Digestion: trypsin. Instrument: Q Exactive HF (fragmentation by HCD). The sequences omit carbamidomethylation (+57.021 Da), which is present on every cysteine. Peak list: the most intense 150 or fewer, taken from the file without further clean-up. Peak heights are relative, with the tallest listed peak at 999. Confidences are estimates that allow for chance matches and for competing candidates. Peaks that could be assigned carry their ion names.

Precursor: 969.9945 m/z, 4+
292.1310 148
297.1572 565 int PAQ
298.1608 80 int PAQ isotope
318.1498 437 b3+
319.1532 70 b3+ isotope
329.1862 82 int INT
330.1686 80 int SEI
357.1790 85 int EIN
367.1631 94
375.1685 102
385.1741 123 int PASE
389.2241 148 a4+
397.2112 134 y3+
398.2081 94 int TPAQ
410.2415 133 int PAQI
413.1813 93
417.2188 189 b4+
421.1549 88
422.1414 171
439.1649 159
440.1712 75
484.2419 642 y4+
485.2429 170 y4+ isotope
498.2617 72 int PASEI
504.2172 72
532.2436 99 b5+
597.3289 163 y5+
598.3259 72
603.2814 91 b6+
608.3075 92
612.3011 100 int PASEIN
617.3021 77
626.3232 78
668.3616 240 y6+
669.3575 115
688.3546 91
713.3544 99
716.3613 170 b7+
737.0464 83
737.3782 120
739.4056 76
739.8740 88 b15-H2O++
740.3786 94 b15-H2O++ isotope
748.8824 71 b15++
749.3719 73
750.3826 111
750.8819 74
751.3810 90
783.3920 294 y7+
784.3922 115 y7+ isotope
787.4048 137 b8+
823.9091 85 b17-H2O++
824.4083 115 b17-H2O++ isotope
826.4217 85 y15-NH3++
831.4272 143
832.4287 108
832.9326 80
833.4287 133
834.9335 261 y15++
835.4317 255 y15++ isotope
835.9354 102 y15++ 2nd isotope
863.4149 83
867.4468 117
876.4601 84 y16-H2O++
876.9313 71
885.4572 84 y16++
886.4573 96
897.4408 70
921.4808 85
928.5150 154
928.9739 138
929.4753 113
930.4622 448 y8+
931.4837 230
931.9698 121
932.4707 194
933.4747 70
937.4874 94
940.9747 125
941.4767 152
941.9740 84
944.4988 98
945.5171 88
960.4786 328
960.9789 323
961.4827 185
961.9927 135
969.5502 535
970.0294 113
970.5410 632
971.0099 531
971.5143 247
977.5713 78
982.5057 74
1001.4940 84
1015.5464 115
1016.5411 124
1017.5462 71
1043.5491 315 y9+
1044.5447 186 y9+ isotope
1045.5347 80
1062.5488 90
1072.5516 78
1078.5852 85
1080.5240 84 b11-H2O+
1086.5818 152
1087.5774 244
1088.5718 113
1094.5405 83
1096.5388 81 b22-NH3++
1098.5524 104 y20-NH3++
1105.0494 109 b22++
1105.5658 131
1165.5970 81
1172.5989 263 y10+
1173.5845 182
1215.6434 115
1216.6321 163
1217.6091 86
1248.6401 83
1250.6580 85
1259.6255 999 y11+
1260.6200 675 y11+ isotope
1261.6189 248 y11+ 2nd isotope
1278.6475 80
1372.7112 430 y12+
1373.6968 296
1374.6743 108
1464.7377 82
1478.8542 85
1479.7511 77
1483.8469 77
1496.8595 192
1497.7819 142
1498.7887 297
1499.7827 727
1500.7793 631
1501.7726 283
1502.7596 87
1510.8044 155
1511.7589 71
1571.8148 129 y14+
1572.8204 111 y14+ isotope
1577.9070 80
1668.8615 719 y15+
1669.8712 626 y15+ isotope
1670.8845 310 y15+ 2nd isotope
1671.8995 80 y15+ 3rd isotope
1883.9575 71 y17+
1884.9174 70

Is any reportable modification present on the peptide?
Yes - oxidation on M2.

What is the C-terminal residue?
The residue is lysine (K).

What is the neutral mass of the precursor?
That works out to 3875.949 Da: (m/z − 1.00728) × 4.

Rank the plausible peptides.
VM[Oxidation]AVDALASSHPLSTPASEINTPAQISELFDAISYSK (99%)

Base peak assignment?
The peak at m/z 1259.6255 is y11+: the last 11 residues (SELFDAISYSK), charge 1+.

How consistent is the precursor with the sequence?
Compared with the calculated m/z (969.9858), the error amounts to +9.0 ppm.